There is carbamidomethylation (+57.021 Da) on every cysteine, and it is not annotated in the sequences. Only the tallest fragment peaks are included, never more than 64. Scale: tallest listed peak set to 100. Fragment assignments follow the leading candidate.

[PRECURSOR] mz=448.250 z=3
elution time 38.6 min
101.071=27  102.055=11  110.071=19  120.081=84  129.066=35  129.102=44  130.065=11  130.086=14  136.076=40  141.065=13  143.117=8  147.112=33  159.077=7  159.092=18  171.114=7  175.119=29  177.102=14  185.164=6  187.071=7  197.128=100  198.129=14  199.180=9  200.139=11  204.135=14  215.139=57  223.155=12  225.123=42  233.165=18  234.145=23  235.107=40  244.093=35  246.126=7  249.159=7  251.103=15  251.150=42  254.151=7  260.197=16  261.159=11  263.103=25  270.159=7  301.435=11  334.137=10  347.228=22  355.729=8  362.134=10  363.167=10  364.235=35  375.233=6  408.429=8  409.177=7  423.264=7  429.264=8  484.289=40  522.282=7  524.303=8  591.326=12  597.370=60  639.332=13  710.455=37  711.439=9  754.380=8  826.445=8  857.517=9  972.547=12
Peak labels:
a1+ 102.055
imm H 110.071
imm F 120.081
y1-H2O+ 129.102
y1-NH3+ 130.086
y1+ 147.112
a2+ 215.139
b2-H2O+ 225.123
y2+ 234.145
GAD internal 244.093
ADF internal 334.137
y3+ 347.228
y6++ 355.729
ILH internal 364.235
y7++ 429.264
y4+ 484.289
y5+ 597.370
y6+ 710.455
y7+ 857.517
y8+ 972.547
Assignment: ELGADFILHISK (99%)
Mods: none | Calculated mass: 1341.7293 Da | Intensity explained: 46% | Cleavages seen: 8 of 11 | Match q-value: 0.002 | Protein: Sorbitol dehydrogenase (SORD, A0A9L0SY64) | Position in protein: 292-303 | Taxon: Equus caballus | Measured neutral mass: 1341.728 Da

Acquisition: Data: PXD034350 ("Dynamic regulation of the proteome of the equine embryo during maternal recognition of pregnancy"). The sample under study is from Equus caballus. Recorded for this sample: material: embryo (conceptus). Enzyme used for proteolysis: trypsin. How were the spectra acquired? On Q Exactive HF, using HCD.